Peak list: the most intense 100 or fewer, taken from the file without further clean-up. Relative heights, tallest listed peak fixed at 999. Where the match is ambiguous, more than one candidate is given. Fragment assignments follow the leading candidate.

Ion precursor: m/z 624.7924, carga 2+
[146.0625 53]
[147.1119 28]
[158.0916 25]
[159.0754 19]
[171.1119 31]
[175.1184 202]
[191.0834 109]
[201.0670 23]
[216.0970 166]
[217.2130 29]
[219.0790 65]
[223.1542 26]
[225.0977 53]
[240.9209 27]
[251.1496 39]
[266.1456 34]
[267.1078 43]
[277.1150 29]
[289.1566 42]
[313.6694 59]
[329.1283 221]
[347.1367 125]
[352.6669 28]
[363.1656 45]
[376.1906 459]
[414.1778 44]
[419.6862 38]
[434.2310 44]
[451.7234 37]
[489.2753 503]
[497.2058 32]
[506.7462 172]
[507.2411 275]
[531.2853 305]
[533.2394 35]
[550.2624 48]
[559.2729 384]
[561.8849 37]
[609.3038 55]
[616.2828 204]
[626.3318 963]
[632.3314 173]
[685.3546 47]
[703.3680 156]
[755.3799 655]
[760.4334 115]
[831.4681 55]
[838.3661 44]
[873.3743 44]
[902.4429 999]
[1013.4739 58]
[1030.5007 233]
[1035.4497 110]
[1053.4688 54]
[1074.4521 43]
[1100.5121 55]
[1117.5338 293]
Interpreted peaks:
175.1184 → y1
289.1566 → y2
376.1906 → y3
489.2753 → y4
313.6694 → y5++
755.3799 → y6
902.4429 → y7
451.7234 → y7++
1030.5007 → y8
1117.5338 → y9
559.2729 → y9++
219.0790 → b2
347.1367 → b3
873.3743 → b7
1074.4521 → b9
158.0916 → y1-NH3
609.3038 → y5-NH3
1013.4739 → y8-NH3
506.7462 → y8-H2O++
507.2411 → y8-NH3++
1100.5121 → y9-NH3
550.2624 → y9-H2O++
201.0670 → b2-H2O
329.1283 → b3-H2O
191.0834 → a2
616.2828 → prec-NH3++
216.0970 → internal-SQ
223.1542 → internal-HL-CO
251.1496 → internal-HL
267.1078 → internal-EH
277.1150 → internal-FE
363.1656 → internal-SQF
414.1778 → internal-FEH
Assignment: MSQFEHLSNR, 99%
Modifications: none
Error: -1.2 ppm
Matched intensity: 70%
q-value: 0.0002
Observed mass: 1247.570 Da
Residues whose order the peaks leave open: none

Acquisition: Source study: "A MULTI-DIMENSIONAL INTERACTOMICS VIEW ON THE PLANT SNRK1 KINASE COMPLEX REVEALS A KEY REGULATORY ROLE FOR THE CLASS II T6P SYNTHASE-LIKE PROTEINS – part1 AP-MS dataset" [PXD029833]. Taxonomy: Arabidopsis thaliana. The protease used was trypsin.